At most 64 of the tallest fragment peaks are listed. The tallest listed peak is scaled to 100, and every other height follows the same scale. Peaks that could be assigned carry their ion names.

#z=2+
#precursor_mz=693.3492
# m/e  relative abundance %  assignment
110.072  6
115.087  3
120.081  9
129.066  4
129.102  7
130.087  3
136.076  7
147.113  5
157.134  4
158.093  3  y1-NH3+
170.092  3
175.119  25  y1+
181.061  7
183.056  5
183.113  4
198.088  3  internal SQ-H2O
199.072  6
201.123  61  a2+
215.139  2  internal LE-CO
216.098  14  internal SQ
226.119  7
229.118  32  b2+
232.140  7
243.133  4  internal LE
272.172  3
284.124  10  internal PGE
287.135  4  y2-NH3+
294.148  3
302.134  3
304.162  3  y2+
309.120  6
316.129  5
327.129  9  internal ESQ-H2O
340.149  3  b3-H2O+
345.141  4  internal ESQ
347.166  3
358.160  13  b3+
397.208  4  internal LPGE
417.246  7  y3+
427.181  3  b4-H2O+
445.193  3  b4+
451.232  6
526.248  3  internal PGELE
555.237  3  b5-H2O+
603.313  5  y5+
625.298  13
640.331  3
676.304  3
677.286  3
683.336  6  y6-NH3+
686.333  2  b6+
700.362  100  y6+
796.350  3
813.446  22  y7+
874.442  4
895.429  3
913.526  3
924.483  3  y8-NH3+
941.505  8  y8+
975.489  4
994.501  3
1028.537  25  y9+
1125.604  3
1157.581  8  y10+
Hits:
1) DLESQLPGELER 99%
PTMs: none
Formula: C58H96N16O23
Precursor mass error: +0.3 ppm
Explained intensity: 71%
Bonds covered: 9 of 11
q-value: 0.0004
Residues the ladder does not order: D1-L2, G8-E9

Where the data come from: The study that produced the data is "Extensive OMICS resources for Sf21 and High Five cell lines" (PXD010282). The study covers Spodoptera frugiperda and Trichoplusia ni. Sample conditions: strain: Sf21; material: cells; extract: tryptic peptides, high pH reversed-phase prefractionated; method: MaxQuant Andromeda peak list, HCD FTMS. The proteins underwent trypsin digestion. Fragment m/z values are singly charged equivalents where a charge could be assigned, and as recorded otherwise.